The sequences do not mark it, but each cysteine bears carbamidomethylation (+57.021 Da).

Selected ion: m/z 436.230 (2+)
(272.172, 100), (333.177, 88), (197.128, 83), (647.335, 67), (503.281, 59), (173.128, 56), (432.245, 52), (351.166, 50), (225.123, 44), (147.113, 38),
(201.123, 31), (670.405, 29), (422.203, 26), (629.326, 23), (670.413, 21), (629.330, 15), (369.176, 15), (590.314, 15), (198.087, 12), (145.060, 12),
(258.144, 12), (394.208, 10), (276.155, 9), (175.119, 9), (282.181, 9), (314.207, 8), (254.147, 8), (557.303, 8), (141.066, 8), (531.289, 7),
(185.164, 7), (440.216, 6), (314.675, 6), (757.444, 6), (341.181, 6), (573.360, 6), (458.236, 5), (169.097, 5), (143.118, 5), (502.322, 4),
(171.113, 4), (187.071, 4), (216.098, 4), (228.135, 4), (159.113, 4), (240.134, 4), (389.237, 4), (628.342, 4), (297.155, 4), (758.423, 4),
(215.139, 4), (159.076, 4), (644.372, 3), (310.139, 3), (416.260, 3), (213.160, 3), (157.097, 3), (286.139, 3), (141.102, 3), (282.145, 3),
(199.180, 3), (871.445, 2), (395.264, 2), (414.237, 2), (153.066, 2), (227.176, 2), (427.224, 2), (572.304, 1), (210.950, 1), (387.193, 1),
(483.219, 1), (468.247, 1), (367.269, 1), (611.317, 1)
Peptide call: [Gln->pyro-Glu]-QLGSAVGEK (99%)
Intensity explained: 63%; Bond coverage: 7 of 8; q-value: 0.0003; Measured neutral mass: 870.445 Da; Stretches of unproven order: Q1-L2
Labelled peaks: 147.113 = y1, 276.155 = y2, 333.177 = y3, 432.245 = y4, 503.281 = y5, 590.314 = y6, 647.335 = y7, 225.123 = b2, 282.145 = b3, 369.176 = b4, 440.216 = b5, 258.144 = y2-H2O, 414.237 = y4-H2O, 572.304 = y6-H2O, 629.326 = y7-H2O, 351.166 = b4-H2O, 422.203 = b5-H2O, 197.128 = a2, 254.147 = a3, 341.181 = a4, 427.224 = parent-H2O^2, 141.066 = int. SA-H2O, 143.118 = int. LG-CO, 145.060 = int. GS, 157.097 = int. VG, 159.076 = int. SA, 171.113 = int. LG, 187.071 = int. GE, 198.087 = int. GSA-H2O, 216.098 = int. GSA, 228.135 = int. AVG, 286.139 = int. VGE

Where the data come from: The material is from Caenorhabditis elegans. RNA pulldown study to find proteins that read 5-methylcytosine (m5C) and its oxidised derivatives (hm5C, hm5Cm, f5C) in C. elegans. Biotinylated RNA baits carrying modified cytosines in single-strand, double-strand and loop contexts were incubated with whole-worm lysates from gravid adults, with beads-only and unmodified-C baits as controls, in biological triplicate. For digestion, trypsin was used. These spectra were measured on Q Exactive. Charge deconvolution was applied to those fragments whose charge was readable.